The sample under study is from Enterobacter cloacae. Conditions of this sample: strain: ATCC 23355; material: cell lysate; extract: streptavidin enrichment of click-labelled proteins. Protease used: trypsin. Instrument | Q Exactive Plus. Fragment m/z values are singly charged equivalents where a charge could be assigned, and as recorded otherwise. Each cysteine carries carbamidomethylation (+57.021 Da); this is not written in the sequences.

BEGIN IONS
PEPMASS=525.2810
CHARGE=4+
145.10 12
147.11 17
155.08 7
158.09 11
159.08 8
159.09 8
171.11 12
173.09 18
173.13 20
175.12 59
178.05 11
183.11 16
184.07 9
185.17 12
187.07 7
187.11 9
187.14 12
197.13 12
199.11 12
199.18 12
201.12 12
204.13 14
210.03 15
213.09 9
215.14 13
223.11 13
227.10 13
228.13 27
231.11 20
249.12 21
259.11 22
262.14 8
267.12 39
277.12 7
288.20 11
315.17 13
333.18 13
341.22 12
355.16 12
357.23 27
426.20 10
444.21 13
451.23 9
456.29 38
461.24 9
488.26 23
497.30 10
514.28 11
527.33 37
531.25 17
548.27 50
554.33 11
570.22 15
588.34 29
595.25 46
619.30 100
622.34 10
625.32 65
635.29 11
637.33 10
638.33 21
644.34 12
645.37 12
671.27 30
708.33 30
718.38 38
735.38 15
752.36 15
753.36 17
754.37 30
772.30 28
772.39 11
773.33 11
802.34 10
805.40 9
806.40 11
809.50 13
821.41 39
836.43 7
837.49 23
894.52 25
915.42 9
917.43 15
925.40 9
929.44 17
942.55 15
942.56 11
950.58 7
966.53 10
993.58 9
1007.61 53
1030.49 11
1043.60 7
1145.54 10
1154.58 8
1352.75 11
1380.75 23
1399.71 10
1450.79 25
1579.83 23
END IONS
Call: RKNPDLIIGVGGCVASQEGK
Probability: 99%
PTMs: only the fixed ones | Molecular formula: C88H152N28O29S | Monoisotopic mass: 2097.1001 Da | Share of listed intensity explained: 23% | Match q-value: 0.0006 | Protein's organism: Enterobacter cloacae | Observed mass: 2097.095 Da
Fragment ions:
147.11 → y1
204.13 → y2
333.18 → y3
461.24 → y4
548.27 → y5
619.30 → y6
718.38 → y7
837.49 → b7
950.58 → b8
1007.61 → b9
1380.75 → b13
187.11 → y2-NH3
315.17 → y3-H2O
444.21 → y4-NH3
917.43 → y9-H2O
809.50 → a7
1352.75 → a13